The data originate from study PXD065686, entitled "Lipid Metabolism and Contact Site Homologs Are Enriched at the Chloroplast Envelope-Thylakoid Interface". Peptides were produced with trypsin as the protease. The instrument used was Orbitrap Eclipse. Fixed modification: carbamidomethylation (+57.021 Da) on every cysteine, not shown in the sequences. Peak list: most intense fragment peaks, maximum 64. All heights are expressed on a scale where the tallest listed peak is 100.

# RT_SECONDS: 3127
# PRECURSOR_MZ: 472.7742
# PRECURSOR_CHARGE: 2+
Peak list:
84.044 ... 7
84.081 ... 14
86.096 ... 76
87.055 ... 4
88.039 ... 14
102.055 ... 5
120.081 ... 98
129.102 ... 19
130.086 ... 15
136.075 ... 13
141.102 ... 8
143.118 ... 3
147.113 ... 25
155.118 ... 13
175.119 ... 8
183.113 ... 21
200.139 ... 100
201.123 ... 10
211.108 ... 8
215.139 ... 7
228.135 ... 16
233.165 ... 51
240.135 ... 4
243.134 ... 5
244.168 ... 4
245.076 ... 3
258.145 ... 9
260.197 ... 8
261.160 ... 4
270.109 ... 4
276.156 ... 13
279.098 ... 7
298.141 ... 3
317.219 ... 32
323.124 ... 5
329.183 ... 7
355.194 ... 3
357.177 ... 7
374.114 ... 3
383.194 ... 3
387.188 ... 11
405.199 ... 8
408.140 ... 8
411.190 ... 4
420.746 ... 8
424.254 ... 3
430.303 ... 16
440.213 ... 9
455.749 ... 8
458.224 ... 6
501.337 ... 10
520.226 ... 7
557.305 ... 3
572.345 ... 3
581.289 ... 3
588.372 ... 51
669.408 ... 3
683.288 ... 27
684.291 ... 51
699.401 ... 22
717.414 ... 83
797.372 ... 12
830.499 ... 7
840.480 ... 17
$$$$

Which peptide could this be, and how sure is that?
NLESAIGIK, near certain

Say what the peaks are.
{"84.04": "imm. E-H2O", "84.08": "imm. K-NH3", "86.10": "imm. L/I", "87.06": "a1", "102.06": "imm. E", "129.10": "y1-H2O", "130.09": "y1-NH3", "147.11": "y1", "200.14": "a2", "211.11": "b2-NH3", "215.14": "internal LE-CO", "228.14": "b2", "243.13": "internal LE", "260.20": "y2", "317.22": "y3", "329.18": "a3", "357.18": "b3", "430.30": "y4", "501.34": "y5", "588.37": "y6", "699.40": "y7-H2O", "717.41": "y7", "830.50": "y8"}

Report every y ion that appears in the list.
y1, y2, y3, y4, y5, y6, y7 and y8.